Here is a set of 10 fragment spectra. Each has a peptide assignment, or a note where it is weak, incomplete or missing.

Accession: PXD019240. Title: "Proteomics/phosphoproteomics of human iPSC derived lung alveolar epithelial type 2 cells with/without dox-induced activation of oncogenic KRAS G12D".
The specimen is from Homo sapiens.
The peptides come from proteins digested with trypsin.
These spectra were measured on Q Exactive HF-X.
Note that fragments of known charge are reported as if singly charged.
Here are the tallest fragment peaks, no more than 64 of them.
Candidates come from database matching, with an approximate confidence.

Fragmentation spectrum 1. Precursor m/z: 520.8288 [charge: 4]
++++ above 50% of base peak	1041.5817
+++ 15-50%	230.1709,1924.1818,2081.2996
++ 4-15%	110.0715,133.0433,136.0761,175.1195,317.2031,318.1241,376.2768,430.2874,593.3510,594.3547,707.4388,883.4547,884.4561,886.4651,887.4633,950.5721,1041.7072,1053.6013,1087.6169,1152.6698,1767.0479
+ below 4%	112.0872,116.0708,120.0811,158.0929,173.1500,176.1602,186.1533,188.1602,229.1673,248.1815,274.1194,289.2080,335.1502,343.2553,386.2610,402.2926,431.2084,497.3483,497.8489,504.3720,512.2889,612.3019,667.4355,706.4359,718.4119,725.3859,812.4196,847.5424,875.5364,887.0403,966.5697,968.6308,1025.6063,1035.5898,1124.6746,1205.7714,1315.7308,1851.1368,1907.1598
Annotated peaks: [(376.2768, "y1 +K[TMT6plex]"), (497.3483, "y4(2+) +FLK[TMT6plex]"), (1205.7714, "y6 +PD"), (317.2031, "b1 +[TMT6plex]-S"), (875.5364, "b4 +K[TMT6plex]SN"), (1087.6169, "b6 +PD"), (289.2080, "a1"), (847.5424, "a4"), (120.0811, "F immonium"), (230.1709, "intact tag")]
Sequences that fit:
1. [TMT6plex]-SK[TMT6plex]SNPDFLK[TMT6plex]K[TMT6plex] (prob. 90%)

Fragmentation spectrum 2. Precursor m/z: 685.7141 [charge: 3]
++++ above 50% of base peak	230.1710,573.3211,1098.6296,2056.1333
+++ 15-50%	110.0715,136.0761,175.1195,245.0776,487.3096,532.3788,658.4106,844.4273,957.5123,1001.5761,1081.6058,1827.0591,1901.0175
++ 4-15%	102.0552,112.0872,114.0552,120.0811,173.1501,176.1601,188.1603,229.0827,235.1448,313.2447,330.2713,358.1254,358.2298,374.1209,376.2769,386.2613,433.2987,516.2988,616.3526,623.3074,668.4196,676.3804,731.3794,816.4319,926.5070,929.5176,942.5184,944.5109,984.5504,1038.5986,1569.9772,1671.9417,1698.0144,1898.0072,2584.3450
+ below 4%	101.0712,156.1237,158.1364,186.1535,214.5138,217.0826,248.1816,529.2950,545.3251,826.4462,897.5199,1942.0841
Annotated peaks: [(175.1195, "y1 +R"), (532.3788, "y2 +K[TMT6plex]"), (1001.5761, "y6"), (1098.6296, "y7 +P"), (1698.0144, "y10 +EK[TMT6plex]L"), (1827.0591, "y11 +E"), (1942.0841, "y12 +D"), (114.0552, "b1 +[Acetyl]-A"), (229.0827, "b2 +D"), (358.1254, "b3 +E"), (844.4273, "b5 +EK[TMT6plex]"), (957.5123, "b6 +L"), (984.5504, "y6-NH3"), (1081.6058, "y7-NH3"), (816.4319, "a5"), (929.5176, "a6"), (374.1209, "internal-DEE"), (616.3526, "internal-EEK[TMT6plex]"), (731.3794, "internal-DEEK[TMT6plex]"), (102.0552, "E immonium"), (112.0872, "R-NH3 immonium"), (230.1710, "intact tag")]
Sequences that fit:
1. [Acetyl]-ADEEK[TMT6plex]LPPGWEK[TMT6plex]R (prob. 99%)

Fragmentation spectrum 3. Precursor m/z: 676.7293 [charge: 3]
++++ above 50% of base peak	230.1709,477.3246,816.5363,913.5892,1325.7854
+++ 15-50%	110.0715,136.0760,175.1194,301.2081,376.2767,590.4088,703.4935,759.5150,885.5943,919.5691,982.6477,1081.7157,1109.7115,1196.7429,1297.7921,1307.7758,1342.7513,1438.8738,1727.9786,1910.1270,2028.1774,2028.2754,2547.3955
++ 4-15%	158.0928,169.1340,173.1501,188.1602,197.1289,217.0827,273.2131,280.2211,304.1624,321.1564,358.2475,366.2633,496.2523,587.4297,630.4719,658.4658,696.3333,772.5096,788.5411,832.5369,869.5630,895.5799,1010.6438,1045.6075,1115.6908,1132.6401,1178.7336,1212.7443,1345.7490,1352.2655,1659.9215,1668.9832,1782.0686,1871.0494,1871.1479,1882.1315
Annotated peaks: [(175.1194, "y1 +R"), (304.1624, "y2 +E"), (1727.9786, "y13"), (301.2081, "b1 +[TMT6plex]-A"), (158.0928, "y1-NH3"), (1178.7336, "b7-NH3"), (1307.7758, "b8-NH3"), (273.2131, "a1"), (2028.1774, "prec"), (230.1709, "intact tag")]
Sequences that fit:
1. [TMT6plex]-APLVK[TMT6plex]VEEATVEER (prob. 60%)
2. anything else (prob. 40%)

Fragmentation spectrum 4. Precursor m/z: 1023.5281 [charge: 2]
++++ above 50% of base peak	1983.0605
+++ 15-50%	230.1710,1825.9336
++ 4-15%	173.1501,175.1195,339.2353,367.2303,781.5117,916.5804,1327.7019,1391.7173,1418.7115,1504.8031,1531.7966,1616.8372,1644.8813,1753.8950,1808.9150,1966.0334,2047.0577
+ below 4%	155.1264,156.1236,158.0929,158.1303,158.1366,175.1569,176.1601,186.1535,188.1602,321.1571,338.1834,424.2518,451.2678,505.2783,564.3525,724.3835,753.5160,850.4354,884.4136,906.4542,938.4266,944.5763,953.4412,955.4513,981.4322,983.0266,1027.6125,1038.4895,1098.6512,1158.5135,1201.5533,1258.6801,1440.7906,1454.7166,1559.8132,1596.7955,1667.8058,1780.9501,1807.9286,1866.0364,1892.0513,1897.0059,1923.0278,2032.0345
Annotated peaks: [(175.1195, "y1 +R"), (338.1834, "y2 +Y"), (451.2678, "y3 +L"), (564.3525, "y4 +L"), (724.3835, "y5 +C[Carbamidomethyl]"), (884.4136, "y6 +C[Carbamidomethyl]"), (955.4513, "y7 +A"), (367.2303, "b1 +[TMT6plex]-H"), (424.2518, "b2 +G"), (781.5117, "b3 +K[TMT6plex]"), (944.5763, "b4 +Y"), (158.0929, "y1-NH3"), (321.1571, "y2-NH3"), (938.4266, "y7-NH3"), (1038.4895, "y8-CH4SO"), (1201.5533, "y9-CH4SO"), (1027.6125, "b5-CH4SO"), (1098.6512, "b6-CH4SO"), (1258.6801, "b7-CH4SO"), (1418.7115, "b8-CH4SO"), (1531.7966, "b9-CH4SO"), (1644.8813, "b10-CH4SO"), (339.2353, "a1"), (753.5160, "a3"), (916.5804, "a4"), (230.1710, "intact tag")]
Sequences that fit:
1. [TMT6plex]-HGK[TMT6plex]YM[Oxidation]AC[Carbamidomethyl]C[Carbamidomethyl]LLYR (prob. 90%)

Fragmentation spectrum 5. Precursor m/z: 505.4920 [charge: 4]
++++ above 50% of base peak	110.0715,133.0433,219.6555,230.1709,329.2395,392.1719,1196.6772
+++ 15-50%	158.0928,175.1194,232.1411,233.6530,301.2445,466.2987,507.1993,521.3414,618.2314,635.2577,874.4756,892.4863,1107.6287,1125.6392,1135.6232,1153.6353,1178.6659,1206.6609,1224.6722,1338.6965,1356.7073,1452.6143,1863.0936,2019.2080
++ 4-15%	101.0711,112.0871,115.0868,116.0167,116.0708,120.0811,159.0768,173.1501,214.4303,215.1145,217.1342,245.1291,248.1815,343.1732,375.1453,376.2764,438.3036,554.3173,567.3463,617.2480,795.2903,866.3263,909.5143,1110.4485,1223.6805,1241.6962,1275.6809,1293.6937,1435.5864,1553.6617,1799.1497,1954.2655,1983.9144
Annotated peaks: [(175.1194, "y1 +R"), (232.1411, "y2 +G"), (392.1719, "y3 +C[Carbamidomethyl]"), (507.1993, "y4 +D"), (635.2577, "y5 +Q"), (795.2903, "y6 +C[Carbamidomethyl]"), (866.3263, "y7 +A"), (1110.4485, "y9 +PF"), (1452.6143, "y12 +GER"), (1553.6617, "y13 +T"), (329.2395, "b1 +[TMT6plex]-V"), (466.2987, "b2 +H"), (233.6530, "b2(2+)"), (567.3463, "b3 +T"), (909.5143, "b6 +GER"), (1153.6353, "b8 +PF"), (1224.6722, "b9 +A"), (158.0928, "y1-NH3"), (215.1145, "y2-NH3"), (375.1453, "y3-NH3"), (617.2480, "y5-H2O"), (618.2314, "y5-NH3"), (1435.5864, "y12-NH3"), (892.4863, "b6-NH3"), (1135.6232, "b8-H2O"), (1206.6609, "b9-H2O"), (301.2445, "a1"), (438.3036, "a2"), (1125.6392, "a8"), (1196.6772, "a9"), (159.0768, "internal-TG"), (217.1342, "internal-PF-CO"), (245.1291, "internal-PF"), (343.1732, "internal-GER"), (101.0711, "Q immonium"), (110.0715, "H immonium"), (112.0871, "R-NH3 immonium"), (120.0811, "F immonium"), (133.0433, "C(cam) immonium"), (230.1709, "intact tag")]
Sequences that fit:
1. [TMT6plex]-VHTGERPFAC[Carbamidomethyl]QDC[Carbamidomethyl]GR (prob. 99%)

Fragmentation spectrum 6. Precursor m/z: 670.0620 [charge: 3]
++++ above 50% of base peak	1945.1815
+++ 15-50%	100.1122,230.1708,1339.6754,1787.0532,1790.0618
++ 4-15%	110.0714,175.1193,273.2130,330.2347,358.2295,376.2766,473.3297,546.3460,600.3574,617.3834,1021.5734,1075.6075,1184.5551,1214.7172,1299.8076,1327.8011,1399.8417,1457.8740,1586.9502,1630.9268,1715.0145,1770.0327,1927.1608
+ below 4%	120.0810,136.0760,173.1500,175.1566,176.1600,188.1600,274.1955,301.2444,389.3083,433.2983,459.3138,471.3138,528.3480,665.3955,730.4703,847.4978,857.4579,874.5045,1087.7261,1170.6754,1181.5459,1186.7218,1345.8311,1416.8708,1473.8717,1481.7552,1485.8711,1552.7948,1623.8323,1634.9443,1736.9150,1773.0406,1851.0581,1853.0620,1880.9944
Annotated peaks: [(376.2766, "y1 +K[TMT6plex]"), (358.2295, "b1 +[TMT6plex]-Q"), (471.3138, "b2 +I"), (600.3574, "b3 +E"), (857.4579, "b5 +QE"), (1214.7172, "b6 +K[TMT6plex]"), (1327.8011, "b7 +L"), (1485.8711, "b9 +AS"), (459.3138, "y2-CH4SO"), (546.3460, "y3-CH4SO"), (617.3834, "y4-CH4SO"), (730.4703, "y5-CH4SO"), (1087.7261, "y6-CH4SO"), (1473.8717, "y9-CH4SO"), (1586.9502, "y10-CH4SO"), (330.2347, "a1"), (1186.7218, "a6"), (1299.8076, "a7"), (1457.8740, "a9"), (230.1708, "intact tag")]
Sequences that fit:
1. [TMT6plex]-QIEQEK[TMT6plex]LASM[Oxidation]K[TMT6plex] (prob. 90%)

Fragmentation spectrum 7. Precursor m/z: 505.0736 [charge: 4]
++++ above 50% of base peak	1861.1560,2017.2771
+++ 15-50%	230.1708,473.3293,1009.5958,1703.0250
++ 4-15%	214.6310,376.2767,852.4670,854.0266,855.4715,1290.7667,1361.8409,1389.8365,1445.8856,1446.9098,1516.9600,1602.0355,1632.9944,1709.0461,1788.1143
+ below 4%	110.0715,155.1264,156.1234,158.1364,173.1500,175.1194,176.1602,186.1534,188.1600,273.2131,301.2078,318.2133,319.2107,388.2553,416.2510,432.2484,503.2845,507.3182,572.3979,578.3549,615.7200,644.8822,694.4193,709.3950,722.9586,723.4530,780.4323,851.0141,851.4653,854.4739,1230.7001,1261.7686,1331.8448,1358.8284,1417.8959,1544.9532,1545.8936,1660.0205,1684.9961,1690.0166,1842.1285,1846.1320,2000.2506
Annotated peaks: [(376.2767, "y1 +K[TMT6plex]"), (473.3293, "y2 +P"), (572.3979, "y3 +V"), (1602.0355, "y8"), (416.2510, "b1 +[TMT6plex]-W"), (503.2845, "b2 +S"), (1331.8448, "b5 +NK[TMT6plex]K[TMT6plex]"), (1445.8856, "b6 +N"), (723.4530, "b6(2+)"), (1544.9532, "b7 +V"), (388.2553, "a1"), (1417.8959, "a6"), (1516.9600, "a7"), (2017.2771, "prec"), (230.1708, "intact tag")]
Sequences that fit:
1. [TMT6plex]-WSNK[TMT6plex]K[TMT6plex]NVPK[TMT6plex] (prob. 90%)

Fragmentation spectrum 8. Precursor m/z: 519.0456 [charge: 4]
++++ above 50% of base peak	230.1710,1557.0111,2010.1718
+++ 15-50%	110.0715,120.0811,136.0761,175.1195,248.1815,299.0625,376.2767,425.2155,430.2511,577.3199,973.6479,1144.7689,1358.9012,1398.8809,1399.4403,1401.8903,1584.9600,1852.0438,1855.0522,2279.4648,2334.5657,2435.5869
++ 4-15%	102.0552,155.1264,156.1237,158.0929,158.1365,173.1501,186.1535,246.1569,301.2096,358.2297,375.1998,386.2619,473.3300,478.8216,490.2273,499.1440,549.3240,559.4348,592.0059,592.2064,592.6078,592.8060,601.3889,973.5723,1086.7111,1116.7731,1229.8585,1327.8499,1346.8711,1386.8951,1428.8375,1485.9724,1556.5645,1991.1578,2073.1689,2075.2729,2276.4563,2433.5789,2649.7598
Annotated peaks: [(175.1195, "y1 +R"), (425.2155, "y3 +YS"), (1144.7689, "b4"), (1386.8951, "b6 +IE"), (158.0929, "y1-NH3"), (1584.9600, "b8-CH4SO"), (559.4348, "a1"), (1116.7731, "a4"), (1358.9012, "a6"), (2073.1689, "prec"), (102.0552, "E immonium"), (136.0761, "Y immonium"), (230.1710, "intact tag")]
Sequences that fit:
1. [TMT6plex]-K[TMT6plex]K[TMT6plex]AEIEM[Oxidation]DYSR (prob. 90%)

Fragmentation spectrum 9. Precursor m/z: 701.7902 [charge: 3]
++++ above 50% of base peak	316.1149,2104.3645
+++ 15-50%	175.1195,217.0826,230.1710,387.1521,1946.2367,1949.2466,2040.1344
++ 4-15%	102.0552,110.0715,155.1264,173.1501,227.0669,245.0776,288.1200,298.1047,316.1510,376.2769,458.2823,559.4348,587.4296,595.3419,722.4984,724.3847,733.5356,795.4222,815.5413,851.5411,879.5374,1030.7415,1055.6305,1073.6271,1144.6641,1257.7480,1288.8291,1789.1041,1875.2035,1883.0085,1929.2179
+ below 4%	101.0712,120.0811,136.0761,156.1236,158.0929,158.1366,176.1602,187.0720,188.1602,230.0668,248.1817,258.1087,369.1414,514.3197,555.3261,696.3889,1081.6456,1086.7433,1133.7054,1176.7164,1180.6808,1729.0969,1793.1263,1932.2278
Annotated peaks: [(376.2769, "y1 +K[TMT6plex]"), (733.5356, "y2 +K[TMT6plex]"), (1030.7415, "y5 +ALL"), (1288.8291, "y7 +EE"), (587.4296, "b1 +[TMT6plex]-K[TMT6plex]"), (815.5413, "b3 +LD"), (1073.6271, "b5 +EE"), (1144.6641, "b6 +A"), (1257.7480, "b7 +L"), (559.4348, "a1"), (102.0552, "E immonium"), (230.1710, "intact tag")]
Sequences that fit:
1. [TMT6plex]-K[TMT6plex]LDEEALLK[TMT6plex]K[TMT6plex] (prob. 90%)

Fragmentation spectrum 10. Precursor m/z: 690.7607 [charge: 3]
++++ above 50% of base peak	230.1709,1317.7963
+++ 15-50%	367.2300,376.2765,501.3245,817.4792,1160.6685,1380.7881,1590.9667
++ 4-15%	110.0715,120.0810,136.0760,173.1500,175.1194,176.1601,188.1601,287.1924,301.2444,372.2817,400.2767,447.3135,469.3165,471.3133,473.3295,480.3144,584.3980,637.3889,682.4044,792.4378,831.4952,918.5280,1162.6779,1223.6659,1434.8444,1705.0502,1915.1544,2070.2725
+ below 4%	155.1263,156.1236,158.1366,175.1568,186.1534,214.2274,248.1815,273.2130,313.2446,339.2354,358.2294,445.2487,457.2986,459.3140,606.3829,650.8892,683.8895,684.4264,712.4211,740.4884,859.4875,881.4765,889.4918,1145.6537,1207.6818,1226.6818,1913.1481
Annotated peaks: [(376.2765, "y1 +K[TMT6plex]"), (447.3135, "y2 +A"), (1590.9667, "y10"), (367.2300, "b1 +[TMT6plex]-H"), (480.3144, "b2 +L"), (682.4044, "b8(2+)"), (339.2354, "a1"), (2070.2725, "prec"), (110.0715, "H immonium"), (120.0810, "F immonium"), (230.1709, "intact tag")]
Sequences that fit:
1. [TMT6plex]-HLPVNSK[TMT6plex]EFLAK[TMT6plex] (prob. 90%)